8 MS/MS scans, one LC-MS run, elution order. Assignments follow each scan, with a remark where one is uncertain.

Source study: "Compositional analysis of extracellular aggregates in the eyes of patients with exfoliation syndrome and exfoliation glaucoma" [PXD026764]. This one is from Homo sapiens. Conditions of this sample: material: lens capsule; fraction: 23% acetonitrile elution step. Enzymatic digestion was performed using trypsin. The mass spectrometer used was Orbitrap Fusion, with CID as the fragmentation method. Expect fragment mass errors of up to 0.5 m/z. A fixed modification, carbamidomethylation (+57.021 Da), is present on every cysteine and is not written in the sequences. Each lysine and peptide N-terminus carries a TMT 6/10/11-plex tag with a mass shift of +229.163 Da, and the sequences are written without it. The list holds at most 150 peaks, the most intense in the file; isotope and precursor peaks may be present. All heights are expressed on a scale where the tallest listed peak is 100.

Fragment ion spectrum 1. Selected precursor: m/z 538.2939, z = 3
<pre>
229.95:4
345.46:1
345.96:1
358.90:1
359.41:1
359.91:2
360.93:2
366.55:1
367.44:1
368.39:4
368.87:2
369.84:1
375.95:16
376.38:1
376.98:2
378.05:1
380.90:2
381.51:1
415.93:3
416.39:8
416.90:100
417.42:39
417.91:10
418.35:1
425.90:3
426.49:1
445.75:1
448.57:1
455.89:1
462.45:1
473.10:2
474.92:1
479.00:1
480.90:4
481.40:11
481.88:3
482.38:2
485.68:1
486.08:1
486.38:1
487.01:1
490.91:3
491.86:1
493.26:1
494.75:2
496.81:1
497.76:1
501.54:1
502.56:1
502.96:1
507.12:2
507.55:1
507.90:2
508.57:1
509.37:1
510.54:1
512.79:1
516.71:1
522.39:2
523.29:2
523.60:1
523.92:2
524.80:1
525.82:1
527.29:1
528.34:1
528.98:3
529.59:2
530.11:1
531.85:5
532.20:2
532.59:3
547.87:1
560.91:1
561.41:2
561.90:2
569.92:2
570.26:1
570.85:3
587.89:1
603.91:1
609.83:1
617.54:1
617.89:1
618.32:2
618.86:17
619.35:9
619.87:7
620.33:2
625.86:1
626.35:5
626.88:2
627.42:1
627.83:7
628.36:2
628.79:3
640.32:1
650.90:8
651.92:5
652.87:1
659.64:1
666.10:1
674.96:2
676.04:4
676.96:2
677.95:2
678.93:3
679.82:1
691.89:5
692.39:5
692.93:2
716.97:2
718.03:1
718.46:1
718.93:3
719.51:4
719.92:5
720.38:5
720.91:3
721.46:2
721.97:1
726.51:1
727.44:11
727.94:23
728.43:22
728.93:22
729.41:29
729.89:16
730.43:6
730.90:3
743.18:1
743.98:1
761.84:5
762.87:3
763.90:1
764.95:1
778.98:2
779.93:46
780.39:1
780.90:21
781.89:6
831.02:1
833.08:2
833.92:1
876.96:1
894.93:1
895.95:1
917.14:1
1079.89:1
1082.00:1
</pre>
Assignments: 375.95 is y1, 490.91 is y2, 650.90 is y3, 779.93 is y4, 416.90 is b3²⁺, 481.40 is b4²⁺, 561.41 is b5²⁺, 618.86 is b6²⁺, 491.86 is y2 iso1
Match: MKDQ(+0.98)CDK (weak)

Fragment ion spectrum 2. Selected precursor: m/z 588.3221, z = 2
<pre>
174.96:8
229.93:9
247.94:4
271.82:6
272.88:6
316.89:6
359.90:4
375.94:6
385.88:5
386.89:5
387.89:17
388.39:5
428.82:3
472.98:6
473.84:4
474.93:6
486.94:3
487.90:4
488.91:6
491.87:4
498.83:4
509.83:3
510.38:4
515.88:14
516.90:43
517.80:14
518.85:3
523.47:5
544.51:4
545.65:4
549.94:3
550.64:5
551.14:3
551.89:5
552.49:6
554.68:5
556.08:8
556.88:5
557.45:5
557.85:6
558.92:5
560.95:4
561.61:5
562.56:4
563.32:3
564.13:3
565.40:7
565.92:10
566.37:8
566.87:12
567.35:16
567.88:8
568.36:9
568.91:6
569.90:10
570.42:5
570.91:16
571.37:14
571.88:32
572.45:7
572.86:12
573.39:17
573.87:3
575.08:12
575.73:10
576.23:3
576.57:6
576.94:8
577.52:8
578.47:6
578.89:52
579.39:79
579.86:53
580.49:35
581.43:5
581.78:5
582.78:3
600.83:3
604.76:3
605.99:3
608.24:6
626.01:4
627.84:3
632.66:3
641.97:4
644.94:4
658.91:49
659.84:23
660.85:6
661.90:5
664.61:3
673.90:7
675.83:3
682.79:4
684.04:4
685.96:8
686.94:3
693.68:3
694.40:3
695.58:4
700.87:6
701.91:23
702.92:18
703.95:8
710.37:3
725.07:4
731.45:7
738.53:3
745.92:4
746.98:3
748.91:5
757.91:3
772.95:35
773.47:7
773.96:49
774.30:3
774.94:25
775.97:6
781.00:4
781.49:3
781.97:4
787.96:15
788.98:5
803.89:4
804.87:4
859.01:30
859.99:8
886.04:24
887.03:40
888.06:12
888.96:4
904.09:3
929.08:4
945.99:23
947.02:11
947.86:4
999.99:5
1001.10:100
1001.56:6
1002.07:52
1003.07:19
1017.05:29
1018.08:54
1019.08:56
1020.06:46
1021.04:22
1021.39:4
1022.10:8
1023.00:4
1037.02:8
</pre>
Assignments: 174.96 is y1, 472.98 is y4, 658.91 is y5, 787.96 is y6, 859.01 is y7, 316.89 is b1, 387.89 is b2, 516.90 is b3, 773.96 is b5, 887.03 is b6, 1001.10 is b7, 685.96 is b4-NH3, 359.90 is a2, 488.91 is a3, 578.89 is parent-H2O²⁺, 579.86 is parent-NH3²⁺, 517.80 is b3 iso1, 659.84 is y5 iso1, 686.94 is b4-NH3 iso1, 788.98 is y6 iso1, 859.99 is y7 iso1, 888.06 is b6 iso1
Match: SAQ(+0.98)WAINR (very strong)

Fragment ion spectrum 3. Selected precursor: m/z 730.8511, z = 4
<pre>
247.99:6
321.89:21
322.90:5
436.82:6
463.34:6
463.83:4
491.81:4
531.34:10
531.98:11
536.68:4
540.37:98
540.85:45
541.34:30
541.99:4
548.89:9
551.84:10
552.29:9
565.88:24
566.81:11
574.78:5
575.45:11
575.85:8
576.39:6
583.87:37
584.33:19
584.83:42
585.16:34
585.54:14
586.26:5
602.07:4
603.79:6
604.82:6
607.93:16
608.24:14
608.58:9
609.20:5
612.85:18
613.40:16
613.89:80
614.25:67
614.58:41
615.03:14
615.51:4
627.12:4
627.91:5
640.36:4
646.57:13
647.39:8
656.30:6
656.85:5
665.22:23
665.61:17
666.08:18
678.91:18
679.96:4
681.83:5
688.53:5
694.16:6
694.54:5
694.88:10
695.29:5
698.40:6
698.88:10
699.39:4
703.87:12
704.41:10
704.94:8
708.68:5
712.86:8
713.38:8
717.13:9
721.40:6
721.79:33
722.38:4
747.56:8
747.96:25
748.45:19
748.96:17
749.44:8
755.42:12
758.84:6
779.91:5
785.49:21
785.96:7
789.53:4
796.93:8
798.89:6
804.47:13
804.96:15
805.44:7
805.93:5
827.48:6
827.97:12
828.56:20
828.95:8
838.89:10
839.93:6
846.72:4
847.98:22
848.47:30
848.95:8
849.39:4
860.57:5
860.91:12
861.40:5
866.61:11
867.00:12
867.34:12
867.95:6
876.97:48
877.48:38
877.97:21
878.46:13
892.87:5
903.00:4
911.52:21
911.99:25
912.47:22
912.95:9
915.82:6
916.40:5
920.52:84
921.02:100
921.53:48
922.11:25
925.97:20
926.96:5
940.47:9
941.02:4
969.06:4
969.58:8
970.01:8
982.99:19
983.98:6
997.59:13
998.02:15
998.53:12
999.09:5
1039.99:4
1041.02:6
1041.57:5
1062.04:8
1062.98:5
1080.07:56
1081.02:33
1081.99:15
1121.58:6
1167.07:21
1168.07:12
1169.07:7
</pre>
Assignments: 321.89 is y2, 565.88 is y4, 678.91 is y5, 925.97 is y7, 982.99 is y8, 1080.07 is y9, 540.37 is y9²⁺, 1167.07 is y10, 827.97 is b15²⁺, 876.97 is b16²⁺, 921.02 is b17²⁺, 998.02 is b19²⁺, 566.81 is y4 iso1, 679.96 is y5 iso1, 926.96 is y7 iso1, 983.98 is y8 iso1, 1081.02 is y9 iso1, 1168.07 is y10 iso1
Match: LMHTAAGDEGGGQSLVSPGSCLEDFR (strong)

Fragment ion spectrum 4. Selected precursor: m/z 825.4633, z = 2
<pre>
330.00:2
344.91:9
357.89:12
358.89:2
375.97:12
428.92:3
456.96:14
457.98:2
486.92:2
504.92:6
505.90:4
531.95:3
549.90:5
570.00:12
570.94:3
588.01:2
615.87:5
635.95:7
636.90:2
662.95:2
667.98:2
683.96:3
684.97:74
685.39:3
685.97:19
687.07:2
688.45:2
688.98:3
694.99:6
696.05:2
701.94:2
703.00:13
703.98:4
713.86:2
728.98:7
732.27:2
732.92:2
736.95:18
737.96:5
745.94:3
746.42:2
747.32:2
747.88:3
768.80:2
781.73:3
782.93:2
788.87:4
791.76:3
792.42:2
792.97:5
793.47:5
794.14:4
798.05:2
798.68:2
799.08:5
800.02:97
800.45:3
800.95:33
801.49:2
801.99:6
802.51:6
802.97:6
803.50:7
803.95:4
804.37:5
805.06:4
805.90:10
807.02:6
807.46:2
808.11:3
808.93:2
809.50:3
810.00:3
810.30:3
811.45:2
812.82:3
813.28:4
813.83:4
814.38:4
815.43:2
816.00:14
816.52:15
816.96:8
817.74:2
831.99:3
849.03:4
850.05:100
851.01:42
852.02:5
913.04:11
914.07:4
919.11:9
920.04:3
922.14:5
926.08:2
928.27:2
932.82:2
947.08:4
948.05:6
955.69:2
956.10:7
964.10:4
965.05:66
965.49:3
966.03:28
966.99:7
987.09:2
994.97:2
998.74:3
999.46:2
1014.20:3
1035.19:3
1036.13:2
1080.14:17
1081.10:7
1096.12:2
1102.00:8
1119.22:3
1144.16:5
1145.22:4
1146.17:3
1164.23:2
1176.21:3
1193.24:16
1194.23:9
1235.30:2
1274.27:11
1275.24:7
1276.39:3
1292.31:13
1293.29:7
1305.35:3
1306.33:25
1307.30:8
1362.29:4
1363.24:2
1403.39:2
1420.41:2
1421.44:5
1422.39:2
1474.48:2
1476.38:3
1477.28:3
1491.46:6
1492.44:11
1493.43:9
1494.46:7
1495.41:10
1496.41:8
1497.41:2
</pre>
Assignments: 375.97 is y1, 504.92 is y2, 635.95 is y3, 736.95 is y4, 850.05 is y5, 965.05 is y6, 1080.14 is y7, 1193.24 is y8, 1292.31 is y9, 357.89 is b1, 456.96 is b2, 570.00 is b3, 684.97 is b4, 800.02 is b5, 913.04 is b6, 1014.20 is b7, 1274.27 is b9, 1176.21 is y8-NH3, 428.92 is a2, 816.00 is parent-H2O²⁺, 457.98 is b2 iso1, 570.94 is b3 iso1, 636.90 is y3 iso1, 737.96 is y4 iso1, 851.01 is y5 iso1, 914.07 is b6 iso1, 1081.10 is y7 iso1, 1194.23 is y8 iso1, 1293.29 is y9 iso1
Match: QVLDN(+0.98)LTMEK (very strong)

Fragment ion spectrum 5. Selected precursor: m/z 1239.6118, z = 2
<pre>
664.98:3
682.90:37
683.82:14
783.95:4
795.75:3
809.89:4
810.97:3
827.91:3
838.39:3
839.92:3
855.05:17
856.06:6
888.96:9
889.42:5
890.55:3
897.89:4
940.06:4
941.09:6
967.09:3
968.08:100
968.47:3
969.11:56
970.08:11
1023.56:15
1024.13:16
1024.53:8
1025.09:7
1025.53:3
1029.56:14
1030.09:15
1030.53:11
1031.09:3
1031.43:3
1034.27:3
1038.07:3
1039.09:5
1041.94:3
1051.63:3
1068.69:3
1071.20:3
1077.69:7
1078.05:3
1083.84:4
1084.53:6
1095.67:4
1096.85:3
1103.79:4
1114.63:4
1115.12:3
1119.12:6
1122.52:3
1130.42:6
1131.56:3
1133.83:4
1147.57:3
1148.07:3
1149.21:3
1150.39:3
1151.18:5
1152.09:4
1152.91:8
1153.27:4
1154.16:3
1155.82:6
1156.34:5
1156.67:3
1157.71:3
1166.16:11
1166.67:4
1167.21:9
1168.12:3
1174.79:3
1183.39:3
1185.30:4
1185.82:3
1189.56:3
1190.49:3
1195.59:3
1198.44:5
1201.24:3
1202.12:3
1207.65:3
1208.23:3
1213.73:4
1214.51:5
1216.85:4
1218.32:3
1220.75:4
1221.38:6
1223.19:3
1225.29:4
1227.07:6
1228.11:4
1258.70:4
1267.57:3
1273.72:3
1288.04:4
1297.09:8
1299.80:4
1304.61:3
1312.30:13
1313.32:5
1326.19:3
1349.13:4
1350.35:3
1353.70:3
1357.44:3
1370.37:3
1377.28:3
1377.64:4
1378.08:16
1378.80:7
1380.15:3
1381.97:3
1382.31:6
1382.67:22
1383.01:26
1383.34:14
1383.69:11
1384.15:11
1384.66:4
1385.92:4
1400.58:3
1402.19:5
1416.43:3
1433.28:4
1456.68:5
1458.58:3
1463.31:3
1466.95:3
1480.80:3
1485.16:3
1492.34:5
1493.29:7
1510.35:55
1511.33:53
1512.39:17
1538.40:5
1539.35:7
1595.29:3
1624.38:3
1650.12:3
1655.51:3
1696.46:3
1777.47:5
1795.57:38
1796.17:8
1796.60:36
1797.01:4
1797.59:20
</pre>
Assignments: nothing assigned
Match: unidentified

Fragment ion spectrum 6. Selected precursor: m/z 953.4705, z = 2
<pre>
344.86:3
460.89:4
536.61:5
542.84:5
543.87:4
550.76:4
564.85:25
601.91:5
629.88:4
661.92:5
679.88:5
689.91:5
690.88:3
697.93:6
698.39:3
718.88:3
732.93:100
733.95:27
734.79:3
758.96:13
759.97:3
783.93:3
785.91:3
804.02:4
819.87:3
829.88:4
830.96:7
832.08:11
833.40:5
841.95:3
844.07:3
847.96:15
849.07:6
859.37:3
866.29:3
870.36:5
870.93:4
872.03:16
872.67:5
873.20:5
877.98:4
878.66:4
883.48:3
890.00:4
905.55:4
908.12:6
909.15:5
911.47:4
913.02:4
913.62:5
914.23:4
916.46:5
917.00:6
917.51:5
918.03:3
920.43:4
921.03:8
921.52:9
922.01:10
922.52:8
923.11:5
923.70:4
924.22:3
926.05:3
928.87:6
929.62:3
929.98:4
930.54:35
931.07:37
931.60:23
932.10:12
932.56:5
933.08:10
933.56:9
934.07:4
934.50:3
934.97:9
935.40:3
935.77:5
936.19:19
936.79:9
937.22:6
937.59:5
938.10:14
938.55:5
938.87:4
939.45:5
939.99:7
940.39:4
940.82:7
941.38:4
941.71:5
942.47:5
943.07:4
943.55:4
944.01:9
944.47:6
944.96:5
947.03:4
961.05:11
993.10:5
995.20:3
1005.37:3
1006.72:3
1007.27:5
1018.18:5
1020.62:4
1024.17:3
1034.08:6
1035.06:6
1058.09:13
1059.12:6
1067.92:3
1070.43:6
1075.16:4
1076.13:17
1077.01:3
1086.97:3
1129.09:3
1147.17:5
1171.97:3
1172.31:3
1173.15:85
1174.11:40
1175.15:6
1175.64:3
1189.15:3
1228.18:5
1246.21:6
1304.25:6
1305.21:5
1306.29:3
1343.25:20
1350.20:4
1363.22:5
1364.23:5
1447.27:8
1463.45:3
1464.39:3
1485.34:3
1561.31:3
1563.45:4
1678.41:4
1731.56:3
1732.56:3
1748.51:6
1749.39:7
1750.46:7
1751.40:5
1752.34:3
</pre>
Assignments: 344.86 is y3, 732.93 is y6, 847.96 is y7, 1034.08 is y8, 1147.17 is y9, 1363.22 is y11, 542.84 is b3, 629.88 is b4, 758.96 is b5, 872.03 is b6, 1058.09 is b7, 1173.15 is b8, 1304.25 is b9, 1731.56 is b13, 564.85 is y9-H2O²⁺, 844.07 is a6, 944.01 is parent-H2O²⁺, 733.95 is y6 iso1, 759.97 is b5 iso1, 849.07 is y7 iso1, 1059.12 is b7 iso1, 1174.11 is b8 iso1, 1305.21 is b9 iso1, 1364.23 is y11 iso1, 1732.56 is b13 iso1
Match: PSESELWDMWAGIR (strong)

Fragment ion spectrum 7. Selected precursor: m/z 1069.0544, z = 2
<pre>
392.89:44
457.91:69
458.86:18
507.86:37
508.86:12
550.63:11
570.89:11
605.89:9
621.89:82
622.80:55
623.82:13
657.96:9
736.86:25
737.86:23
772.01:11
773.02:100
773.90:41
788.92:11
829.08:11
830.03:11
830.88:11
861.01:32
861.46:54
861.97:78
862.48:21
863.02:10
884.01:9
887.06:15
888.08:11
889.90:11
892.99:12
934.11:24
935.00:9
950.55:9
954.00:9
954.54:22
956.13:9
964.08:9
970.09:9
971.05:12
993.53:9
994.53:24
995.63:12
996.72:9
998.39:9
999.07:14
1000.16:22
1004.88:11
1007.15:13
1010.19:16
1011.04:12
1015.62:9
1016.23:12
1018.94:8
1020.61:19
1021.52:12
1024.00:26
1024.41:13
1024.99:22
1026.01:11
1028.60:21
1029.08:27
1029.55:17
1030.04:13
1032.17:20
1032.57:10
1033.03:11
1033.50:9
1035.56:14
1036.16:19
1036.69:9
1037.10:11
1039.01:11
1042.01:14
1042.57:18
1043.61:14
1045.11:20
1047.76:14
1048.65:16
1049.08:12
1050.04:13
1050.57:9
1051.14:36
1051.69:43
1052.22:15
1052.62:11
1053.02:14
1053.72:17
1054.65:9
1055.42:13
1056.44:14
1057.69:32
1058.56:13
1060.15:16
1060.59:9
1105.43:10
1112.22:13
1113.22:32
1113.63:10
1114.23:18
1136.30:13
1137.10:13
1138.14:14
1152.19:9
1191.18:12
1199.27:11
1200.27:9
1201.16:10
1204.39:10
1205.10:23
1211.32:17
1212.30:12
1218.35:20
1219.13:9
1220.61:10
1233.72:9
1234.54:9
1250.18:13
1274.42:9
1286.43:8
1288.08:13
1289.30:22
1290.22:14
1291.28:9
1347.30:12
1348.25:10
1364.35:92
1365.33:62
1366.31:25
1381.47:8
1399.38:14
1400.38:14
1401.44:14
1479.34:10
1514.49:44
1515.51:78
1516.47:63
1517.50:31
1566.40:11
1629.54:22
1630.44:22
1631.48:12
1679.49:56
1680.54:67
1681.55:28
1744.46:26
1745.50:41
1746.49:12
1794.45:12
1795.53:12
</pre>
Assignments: 392.89 is y3, 507.86 is y4, 621.89 is y5, 736.86 is y6, 1024.00 is y9, 1250.18 is y11, 1364.35 is y12, 1479.34 is y13, 1566.40 is y14, 1679.49 is y15, 1794.45 is y16, 457.91 is b2, 570.89 is b3, 657.96 is b4, 773.02 is b5, 887.06 is b6, 1000.16 is b7, 1113.22 is b8, 1400.38 is b11, 1515.51 is b12, 1629.54 is b13, 1744.46 is b14, 458.86 is b2 iso1, 508.86 is y4 iso1, 773.90 is b5 iso1, 888.08 is b6 iso1, 1365.33 is y12 iso1, 1401.44 is b11 iso1, 1516.47 is b12 iso1, 1630.44 is b13 iso1, 1680.54 is y15 iso1, 1795.53 is y16 iso1
Match: IDLSN(+0.98)NLISSIDNDAFR (strong); or IDLSNN(+0.98)LISSIDNDAFR (very weak)
Positional isomers that this scan does not fully resolve.

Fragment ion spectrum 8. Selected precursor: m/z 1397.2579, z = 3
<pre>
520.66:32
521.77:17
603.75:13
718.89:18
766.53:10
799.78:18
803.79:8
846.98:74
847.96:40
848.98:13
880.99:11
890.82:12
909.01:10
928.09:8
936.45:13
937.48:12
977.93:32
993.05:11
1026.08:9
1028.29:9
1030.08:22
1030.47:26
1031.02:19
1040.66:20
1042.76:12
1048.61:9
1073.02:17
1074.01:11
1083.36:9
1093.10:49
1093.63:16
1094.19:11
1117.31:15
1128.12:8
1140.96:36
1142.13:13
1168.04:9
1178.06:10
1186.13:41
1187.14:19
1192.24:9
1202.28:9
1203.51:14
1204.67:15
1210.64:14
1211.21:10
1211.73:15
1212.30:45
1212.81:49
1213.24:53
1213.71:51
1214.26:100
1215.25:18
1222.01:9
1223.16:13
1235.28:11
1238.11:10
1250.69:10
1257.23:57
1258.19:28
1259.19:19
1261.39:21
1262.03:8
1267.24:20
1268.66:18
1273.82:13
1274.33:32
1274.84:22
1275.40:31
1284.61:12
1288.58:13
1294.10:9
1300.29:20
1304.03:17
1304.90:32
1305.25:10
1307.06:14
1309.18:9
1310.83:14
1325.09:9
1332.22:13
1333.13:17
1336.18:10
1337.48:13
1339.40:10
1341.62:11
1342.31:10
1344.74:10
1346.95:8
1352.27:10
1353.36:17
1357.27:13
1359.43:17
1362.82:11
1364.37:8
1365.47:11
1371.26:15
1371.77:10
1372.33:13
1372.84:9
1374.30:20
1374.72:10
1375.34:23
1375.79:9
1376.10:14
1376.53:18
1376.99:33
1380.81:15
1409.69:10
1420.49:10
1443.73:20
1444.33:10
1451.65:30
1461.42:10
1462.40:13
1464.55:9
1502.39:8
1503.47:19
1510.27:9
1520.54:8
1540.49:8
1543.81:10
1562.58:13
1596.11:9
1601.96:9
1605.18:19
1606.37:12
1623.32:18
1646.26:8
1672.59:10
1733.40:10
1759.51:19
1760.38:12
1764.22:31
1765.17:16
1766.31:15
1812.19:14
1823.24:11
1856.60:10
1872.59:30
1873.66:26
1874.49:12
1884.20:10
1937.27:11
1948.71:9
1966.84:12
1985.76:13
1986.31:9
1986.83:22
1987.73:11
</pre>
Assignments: 803.79 is y6, 890.82 is y7, 977.93 is y8, 1140.96 is y9, 1304.03 is y10, 1764.22 is y14, 718.89 is b4, 846.98 is b5, 1073.02 is b7, 1186.13 is b8, 1257.23 is b9, 1371.26 is b10, 1646.26 is b12, 1759.51 is b13, 1872.59 is b14, 1985.76 is b15, 1093.10 is b17²⁺, 1213.24 is b19²⁺, 847.96 is b5 iso1, 1074.01 is b7 iso1, 1142.13 is y9 iso1, 1187.14 is b8 iso1, 1258.19 is b9 iso1, 1760.38 is b13 iso1, 1765.17 is y14 iso1, 1873.66 is b14 iso1
Match: DCVDQPELANCDLILQAQLCGNEYYSSFCCASC (strong)